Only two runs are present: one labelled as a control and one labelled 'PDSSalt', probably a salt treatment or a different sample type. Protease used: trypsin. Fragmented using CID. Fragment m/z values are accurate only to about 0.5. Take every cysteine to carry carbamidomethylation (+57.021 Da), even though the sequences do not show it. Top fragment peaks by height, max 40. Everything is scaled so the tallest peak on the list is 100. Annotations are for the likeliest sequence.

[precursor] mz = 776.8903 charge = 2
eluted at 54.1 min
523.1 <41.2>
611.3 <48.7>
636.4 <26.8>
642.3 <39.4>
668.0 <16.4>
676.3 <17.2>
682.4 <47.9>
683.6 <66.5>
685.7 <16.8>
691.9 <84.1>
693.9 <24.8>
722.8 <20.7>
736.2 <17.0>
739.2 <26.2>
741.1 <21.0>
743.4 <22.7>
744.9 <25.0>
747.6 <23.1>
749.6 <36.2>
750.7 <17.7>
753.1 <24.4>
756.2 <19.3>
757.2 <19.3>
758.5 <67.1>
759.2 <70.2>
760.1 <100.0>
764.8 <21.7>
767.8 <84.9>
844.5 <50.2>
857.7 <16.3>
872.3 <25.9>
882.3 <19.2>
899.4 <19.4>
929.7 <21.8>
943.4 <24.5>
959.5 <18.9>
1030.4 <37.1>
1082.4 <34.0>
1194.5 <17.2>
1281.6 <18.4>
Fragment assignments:
523.1,y5
636.4,y6
749.6,y7
1194.5,y11
1281.6,y12
691.9,y13²⁺
1030.4,b10
899.4,b9-H2O
767.8,precursor-H2O²⁺
750.7,y7 M+1
Best hit: AVTSGDCLLIMGSTK [99%]
Mods: only the fixed ones
Calculated mass: 1551.7637 Da
Precursor error: +1.5 ppm
Bond coverage: 6 of 14
Precursor neutral mass: 1551.766 Da